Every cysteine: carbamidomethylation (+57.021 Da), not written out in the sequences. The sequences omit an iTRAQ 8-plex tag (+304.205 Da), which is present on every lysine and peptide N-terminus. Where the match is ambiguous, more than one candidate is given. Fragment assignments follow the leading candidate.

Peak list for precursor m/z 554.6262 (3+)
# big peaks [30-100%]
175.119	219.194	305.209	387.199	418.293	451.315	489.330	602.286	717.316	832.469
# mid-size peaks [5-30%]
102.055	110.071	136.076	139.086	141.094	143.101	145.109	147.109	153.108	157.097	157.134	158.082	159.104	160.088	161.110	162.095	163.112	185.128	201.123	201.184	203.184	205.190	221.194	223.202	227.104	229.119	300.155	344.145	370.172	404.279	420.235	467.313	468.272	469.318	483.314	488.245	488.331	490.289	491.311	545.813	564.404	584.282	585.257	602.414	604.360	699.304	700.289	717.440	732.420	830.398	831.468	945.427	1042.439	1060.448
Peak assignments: 157.13 (int AL-CO) | 175.12 (y(1)) | 185.13 (int AL) | 201.12 (int LD-CO) | 229.12 (int LD) | 300.16 (int ALD) | 305.21 (cleaved tag) | 344.15 (int LDD) | 370.17 (y(3)-NH3) | 387.20 (y(3)) | 418.29 (b(1)) | 488.25 (y(4)) | 489.33 (b(2)) | 584.28 (y(5)-H2O) | 585.26 (y(5)-NH3) | 602.29 (y(5)) | 602.41 (b(3)) | 699.30 (y(6)-H2O) | 700.29 (y(6)-NH3) | 717.32 (y(6)) | 717.44 (b(4)) | 830.40 (y(7)) | 832.47 (b(5)) | 945.43 (y(8)) | 1042.44 (y(9)-H2O) | 1060.45 (y(9))
Top hit: LALDDLDNTPDR
Certainty: 0.99
Modified residues: only the fixed ones | Theoretical neutral mass: 1660.8575 Da | Cleavages seen: 10 of 11 | Protein: SAP domain-containing protein (PHATRDRAFT_48676, B7G829) | Neutral mass: 1660.857 Da | Residues the ladder does not order: P10-D11

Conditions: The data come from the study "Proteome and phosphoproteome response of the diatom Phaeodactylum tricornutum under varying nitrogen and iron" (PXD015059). Derived from Phaeodactylum tricornutum. The digestion used trypsin. Spectra from LTQ Orbitrap Velos.